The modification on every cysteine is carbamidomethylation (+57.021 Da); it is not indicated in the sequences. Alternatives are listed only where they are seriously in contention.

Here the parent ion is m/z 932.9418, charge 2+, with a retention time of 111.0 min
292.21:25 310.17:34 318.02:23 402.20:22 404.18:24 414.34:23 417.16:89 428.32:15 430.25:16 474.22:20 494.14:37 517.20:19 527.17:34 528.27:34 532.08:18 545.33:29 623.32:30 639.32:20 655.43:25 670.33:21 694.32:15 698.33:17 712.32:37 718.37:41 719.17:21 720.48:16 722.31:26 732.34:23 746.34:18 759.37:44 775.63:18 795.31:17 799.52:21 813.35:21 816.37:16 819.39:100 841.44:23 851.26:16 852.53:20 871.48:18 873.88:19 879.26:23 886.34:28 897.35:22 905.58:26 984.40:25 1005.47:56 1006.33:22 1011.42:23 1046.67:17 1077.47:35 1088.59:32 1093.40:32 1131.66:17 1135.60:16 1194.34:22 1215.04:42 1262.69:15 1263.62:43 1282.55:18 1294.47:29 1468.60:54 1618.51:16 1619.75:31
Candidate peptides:
* LPSVSSTTSWTDADGNAR | 99%
Formula: C77H121N23O31 | Calculated mass: 1863.8599 Da | Precursor error: +4.9 ppm | Measured neutral mass: 1863.869 Da
Peak identities: 417.16 y4, 718.37 y7, 819.39 y8, 1005.47 y9, 1006.33 y9 13C, 1046.67 b10, 1262.69 b12, 1294.47 y12, 1468.60 y14, 1619.75 b16

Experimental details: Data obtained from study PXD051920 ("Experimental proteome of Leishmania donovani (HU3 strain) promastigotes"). The specimen is from Leishmania donovani. Sample conditions: strain: HU3; material: promastigote cells; time: mid-logarithmic growth phase; medium: RPMI with 10% fetal bovine serum and hemin. Protein digestion was performed with trypsin. Acquisition was done on LTQ Orbitrap Velos. Fragment m/z values are accurate only to about 0.5.